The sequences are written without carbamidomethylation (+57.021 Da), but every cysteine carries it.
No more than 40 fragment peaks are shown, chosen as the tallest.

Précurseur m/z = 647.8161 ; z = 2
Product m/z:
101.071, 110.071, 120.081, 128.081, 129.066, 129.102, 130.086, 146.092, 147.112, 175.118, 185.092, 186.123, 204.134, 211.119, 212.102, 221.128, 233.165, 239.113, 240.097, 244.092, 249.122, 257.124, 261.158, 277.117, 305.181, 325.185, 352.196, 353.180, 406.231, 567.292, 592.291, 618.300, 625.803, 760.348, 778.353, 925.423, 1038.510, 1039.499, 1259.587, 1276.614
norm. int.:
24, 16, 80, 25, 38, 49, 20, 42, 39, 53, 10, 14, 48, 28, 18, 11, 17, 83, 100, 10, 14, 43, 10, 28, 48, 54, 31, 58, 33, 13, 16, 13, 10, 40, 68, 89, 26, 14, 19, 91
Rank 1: QQIFEGGETTGK
Match confidence: very strong, 99%
Close rivals: none found
Modifications: none | Precursor mass error: -1.9 ppm | Bond coverage: 8 of 11 | Neutral mass: 1293.618 Da
Peak labels:
b2-NH3+ 240.10
y9+ 925.42
b2-H2O+ 239.11
imm. F 120.08
y8+ 778.35
b3-NH3+ 353.18
y1-H2O+ 129.10
y3+ 305.18
y2+ 204.13
b2+ 257.12
y1+ 147.11
y4+ 406.23
b3-H2O+ 352.20
internal-FE 277.12
y10+ 1038.51
a1+ 101.07
y1-NH3+ 130.09
internal-IF-CO 233.17
y6+ 592.29
internal-FE-CO 249.12
y2-H2O+ 186.12
internal-EGG 244.09
internal-IF 261.16

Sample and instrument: Proteins were proteolysed with trypsin. MS/MS acquired on Q Exactive. These are deconvoluted peaks, so an ion of higher charge, the precursor included, can appear at its 1+ m/z.